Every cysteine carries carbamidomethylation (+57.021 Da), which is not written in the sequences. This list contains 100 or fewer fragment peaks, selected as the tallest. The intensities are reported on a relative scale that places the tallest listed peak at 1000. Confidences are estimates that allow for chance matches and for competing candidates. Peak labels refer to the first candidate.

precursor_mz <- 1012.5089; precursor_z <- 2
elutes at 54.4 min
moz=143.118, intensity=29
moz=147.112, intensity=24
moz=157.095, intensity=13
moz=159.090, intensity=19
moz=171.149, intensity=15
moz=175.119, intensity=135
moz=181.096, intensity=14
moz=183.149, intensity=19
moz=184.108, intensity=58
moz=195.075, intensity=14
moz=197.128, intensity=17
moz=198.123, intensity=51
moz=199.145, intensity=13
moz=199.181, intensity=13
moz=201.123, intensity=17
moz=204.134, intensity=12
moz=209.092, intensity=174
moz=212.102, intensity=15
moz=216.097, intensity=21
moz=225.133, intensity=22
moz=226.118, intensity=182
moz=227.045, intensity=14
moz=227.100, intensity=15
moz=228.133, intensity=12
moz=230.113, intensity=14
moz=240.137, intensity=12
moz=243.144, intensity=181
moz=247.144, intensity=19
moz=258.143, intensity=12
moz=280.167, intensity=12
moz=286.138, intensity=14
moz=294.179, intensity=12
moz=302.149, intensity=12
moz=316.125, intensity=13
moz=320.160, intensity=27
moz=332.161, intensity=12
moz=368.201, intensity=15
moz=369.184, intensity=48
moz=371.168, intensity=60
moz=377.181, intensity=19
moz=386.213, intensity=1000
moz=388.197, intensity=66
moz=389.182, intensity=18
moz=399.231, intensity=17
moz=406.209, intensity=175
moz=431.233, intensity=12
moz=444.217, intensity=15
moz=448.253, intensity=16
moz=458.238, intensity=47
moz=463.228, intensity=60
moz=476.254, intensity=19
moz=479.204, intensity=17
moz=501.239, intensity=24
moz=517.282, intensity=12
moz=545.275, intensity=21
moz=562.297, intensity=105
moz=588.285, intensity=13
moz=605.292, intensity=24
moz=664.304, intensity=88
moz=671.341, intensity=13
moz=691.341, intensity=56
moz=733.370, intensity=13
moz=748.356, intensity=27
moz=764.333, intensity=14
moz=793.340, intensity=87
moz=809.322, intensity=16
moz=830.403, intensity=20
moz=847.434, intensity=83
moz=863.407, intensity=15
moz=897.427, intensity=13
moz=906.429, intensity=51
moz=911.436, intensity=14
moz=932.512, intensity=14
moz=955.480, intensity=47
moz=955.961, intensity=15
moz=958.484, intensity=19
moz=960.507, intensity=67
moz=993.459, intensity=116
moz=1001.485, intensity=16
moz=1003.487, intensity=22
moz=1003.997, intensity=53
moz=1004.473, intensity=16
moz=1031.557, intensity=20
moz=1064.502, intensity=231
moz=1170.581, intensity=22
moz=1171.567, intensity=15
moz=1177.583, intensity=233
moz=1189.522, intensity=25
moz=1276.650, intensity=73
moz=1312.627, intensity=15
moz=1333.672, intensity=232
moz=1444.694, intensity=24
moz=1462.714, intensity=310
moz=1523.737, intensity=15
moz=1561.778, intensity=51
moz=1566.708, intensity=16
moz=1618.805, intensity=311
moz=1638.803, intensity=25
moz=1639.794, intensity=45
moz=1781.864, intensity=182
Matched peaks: [(175.119, "y1 +R"), (386.213, "y3 +PN"), (501.239, "y4 +D"), (664.304, "y5 +Y"), (793.340, "y6 +E"), (906.429, "y7 +I"), (993.459, "y8 +S"), (1064.502, "y9 +A"), (1177.583, "y10 +I"), (1276.650, "y11 +V"), (1333.672, "y12 +G"), (1462.714, "y13 +E"), (1561.778, "y14 +V"), (1618.805, "y15 +G"), (1781.864, "y16 +Y"), (955.480, "y17++ +K"), (243.144, "b2 +NK"), (406.209, "b3 +Y"), (463.228, "b4 +G"), (562.297, "b5 +V"), (691.341, "b6 +E"), (748.356, "b7 +G"), (847.434, "b8 +V"), (960.507, "b9 +I"), (1031.557, "b10 +A"), (1638.803, "b15"), (368.201, "y3-H2O"), (369.184, "y3-NH3"), (1444.694, "y13-H2O"), (225.133, "b2-H2O"), (226.118, "b2-NH3"), (388.197, "b3-H2O"), (389.182, "b3-NH3"), (545.275, "b5-NH3"), (830.403, "b8-NH3"), (932.512, "a9"), (1003.997, "parent-NH3++"), (157.095, "int GV"), (184.108, "int PN-CO"), (201.123, "int SI"), (212.102, "int PN"), (286.138, "int GVE"), (320.160, "int YGV"), (448.253, "int KYGV"), (1639.794, "b15 iso1")]
Peptide call: NKYGVEGVIASIEYDPNR
Confidence: 99%
Modifications: none; Monoisotopic mass: 2023.0011 Da; Explained intensity: 80%; Backbone bonds with an ion: 16 of 17; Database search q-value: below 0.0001; Measured neutral mass: 2023.003 Da

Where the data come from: The sample analysed here came from Phaeodactylum tricornutum. Sample details: material: cells. Enzyme: trypsin. Analysis was carried out on Q Exactive Plus.